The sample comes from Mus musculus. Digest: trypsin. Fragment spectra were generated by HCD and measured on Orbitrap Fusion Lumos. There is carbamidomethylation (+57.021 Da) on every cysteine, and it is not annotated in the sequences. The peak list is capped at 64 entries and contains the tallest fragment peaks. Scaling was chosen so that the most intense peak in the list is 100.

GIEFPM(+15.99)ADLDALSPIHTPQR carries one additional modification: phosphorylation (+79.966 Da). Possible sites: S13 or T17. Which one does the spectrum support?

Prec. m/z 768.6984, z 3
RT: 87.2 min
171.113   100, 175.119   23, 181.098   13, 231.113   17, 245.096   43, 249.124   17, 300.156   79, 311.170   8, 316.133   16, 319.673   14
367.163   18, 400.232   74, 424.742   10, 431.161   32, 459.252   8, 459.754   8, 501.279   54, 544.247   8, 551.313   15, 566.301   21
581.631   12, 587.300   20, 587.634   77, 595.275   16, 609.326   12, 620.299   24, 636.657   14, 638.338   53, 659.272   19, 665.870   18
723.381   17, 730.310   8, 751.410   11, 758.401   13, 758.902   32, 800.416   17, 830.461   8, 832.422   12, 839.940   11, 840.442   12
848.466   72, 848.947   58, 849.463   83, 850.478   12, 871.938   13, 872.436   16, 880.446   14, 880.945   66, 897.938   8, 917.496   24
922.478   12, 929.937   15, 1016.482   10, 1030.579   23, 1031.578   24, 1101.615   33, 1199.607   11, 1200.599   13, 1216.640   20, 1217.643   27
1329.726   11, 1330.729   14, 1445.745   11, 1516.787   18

What is seen for y5(2+) at 319.673, y4 at 501.279 and y5 at 638.338 fits S13 and does not fit T17. The modification resides on S13; written in full, GIEFPM(+15.99)ADLDALS(+79.97)PIHTPQR.

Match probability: 99%
Labelled peaks: 175.119 -> y1; 400.232 -> y3; 501.279 -> y4; 638.338 -> y5; 319.673 -> y5(2+); 424.742 -> y7(2+); 1199.607 -> y10; 171.113 -> b2; 300.156 -> b3; 830.461 -> y7-H2O; 917.496 -> y8-H3PO4; 459.252 -> y8-H3PO4(2+); 1030.579 -> y9-H3PO4; 1101.615 -> y10-H3PO4; 551.313 -> y10-H3PO4(2+); 1216.640 -> y11-H3PO4; 1329.726 -> y12-H3PO4; 758.401 -> y14-H3PO4(2+); 880.446 -> y16-H3PO4(2+); 245.096 -> int. PM(+15.99); 316.133 -> int. PM(+15.99)A; 431.161 -> int. PM(+15.99)AD; 544.247 -> int. PM(+15.99)ADL; 659.272 -> int. PM(+15.99)ADLD; 459.754 -> y8-H3PO4(2+) M+1; 1031.578 -> y9-H3PO4 M+1; 1217.643 -> y11-H3PO4 M+1; 1330.729 -> y12-H3PO4 M+1